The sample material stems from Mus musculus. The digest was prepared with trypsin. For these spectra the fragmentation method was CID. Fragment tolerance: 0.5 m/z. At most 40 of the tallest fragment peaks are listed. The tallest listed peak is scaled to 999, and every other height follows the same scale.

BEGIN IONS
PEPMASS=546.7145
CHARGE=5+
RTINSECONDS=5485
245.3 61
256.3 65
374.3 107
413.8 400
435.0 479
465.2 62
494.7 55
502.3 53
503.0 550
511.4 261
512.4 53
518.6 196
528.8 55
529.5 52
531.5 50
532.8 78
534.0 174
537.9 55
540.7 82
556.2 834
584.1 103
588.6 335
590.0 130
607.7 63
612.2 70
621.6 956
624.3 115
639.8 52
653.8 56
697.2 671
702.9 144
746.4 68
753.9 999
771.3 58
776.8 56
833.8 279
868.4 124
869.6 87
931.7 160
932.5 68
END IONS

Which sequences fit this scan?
{"[+229.1629]-WK[+229.1629]RPPDNEALPVPFLHAQR": "99%"}

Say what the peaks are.
- y(3), 374.3
- y(4), 511.4
- y(4)²⁺, 256.3
- y(5), 624.3
- y(6), 771.3
- y(7), 868.4
- y(7)²⁺, 435.0
- y(9)²⁺, 532.8
- y(13)²⁺, 746.4
- b(3)²⁺, 465.2
- b(9)²⁺, 776.8
- b(9)³⁺, 518.6
- b(10)²⁺, 833.8
- b(10)³⁺, 556.2
- b(11)³⁺, 588.6
- b(12)²⁺, 931.7
- b(12)³⁺, 621.6
- b(14)³⁺, 702.9
- y(4) iso1, 512.4

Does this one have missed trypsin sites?
The peptide has 1, after K2.

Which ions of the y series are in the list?
y3, y4, y5, y6, y7, y9 and y13.

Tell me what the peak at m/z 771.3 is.
mz=771.3; ion=y(6); description=the last 6 residues (FLHAQR), charge 1+